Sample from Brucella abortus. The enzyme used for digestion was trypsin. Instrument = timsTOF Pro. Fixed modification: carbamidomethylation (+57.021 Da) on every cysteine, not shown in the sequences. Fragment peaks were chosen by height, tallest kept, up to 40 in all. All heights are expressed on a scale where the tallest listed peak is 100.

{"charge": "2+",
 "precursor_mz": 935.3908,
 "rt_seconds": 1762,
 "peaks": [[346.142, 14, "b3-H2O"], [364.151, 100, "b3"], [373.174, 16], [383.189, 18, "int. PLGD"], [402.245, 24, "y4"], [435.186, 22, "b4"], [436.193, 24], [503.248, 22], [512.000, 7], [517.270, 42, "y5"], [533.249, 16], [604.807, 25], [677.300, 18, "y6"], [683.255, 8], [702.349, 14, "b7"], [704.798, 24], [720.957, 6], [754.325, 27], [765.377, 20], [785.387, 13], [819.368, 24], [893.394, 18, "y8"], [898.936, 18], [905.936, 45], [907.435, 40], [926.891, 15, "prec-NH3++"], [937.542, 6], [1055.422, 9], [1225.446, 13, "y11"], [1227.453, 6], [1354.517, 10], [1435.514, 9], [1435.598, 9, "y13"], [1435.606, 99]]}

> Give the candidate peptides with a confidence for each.
AEYAPLGDCDTCN(+0.98)GLGR, 98%